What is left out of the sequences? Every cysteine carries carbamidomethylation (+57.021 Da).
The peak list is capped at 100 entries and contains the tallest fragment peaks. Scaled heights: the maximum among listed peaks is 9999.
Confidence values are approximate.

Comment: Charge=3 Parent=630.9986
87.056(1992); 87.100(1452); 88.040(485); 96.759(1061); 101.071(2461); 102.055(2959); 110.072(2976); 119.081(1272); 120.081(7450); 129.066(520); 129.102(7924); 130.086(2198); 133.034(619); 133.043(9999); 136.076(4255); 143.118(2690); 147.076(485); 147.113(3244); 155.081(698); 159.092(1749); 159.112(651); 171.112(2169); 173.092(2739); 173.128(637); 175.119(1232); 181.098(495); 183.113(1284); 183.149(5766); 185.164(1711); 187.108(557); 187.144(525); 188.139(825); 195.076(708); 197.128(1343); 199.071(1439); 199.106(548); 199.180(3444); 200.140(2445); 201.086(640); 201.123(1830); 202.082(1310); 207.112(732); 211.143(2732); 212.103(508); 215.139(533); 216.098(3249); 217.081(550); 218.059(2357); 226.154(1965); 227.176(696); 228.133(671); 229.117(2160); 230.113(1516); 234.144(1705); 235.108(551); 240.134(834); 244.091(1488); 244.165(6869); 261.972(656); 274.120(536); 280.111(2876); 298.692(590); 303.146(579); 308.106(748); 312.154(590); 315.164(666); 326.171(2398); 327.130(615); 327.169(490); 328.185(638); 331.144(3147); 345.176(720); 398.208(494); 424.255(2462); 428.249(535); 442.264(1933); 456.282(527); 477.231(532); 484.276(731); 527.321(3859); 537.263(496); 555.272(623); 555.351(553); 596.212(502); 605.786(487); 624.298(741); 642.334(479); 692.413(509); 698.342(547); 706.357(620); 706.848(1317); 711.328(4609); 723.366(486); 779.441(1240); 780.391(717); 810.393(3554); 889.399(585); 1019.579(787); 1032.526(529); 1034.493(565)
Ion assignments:
  87.06 immonium N
  88.04 immonium D
  101.07 immonium Q
  102.06 immonium E
  120.08 immonium F
  129.10 y1-18
  130.09 y1-17
  147.11 y1
  173.09 y3-18(2+)
  183.11 b2-17
  200.14 b2
  230.11 y4-18(2+)
  234.14 y2
  315.16 b3
  326.17 internal PID
  328.19 internal DLV
  345.18 y3-18
  428.25 b4
  456.28 internal KDLV
  477.23 y4
  527.32 b5
  555.27 internal PIDTQ
  624.30 y5
  711.33 y6
  723.37 y13-18(2+)
  780.39 y14-17(2+)
  810.39 y7
Likeliest peptide: AKDLVPIDTQVSFNESK
Posterior probability: 99%
Modified residues: none
Elemental formula: C83H135N21O29
Calculated mass: 1889.9735 Da
Mass error: +0.3 ppm
Matched intensity: 36%
Bond coverage: 10 of 16
Protein match: PX domain-containing protein (TRIADDRAFT_21611, B3RPT3)
Location: 263-279
Likely co-fragmented peptide: LGCFSNTGSWSHLPTPK, charge 3, m/z 630.30; its peaks: b2 171.11, y2 244.17, b3 331.14, y4 442.26, y5 555.35, y7 779.44

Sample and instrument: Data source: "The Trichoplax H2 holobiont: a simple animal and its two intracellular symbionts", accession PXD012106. Sample origin: Trichoplax sp. H2. Sample details: material: whole animals. Protease for the digest: trypsin. Fragmentation: HCD; instrument: Q Exactive.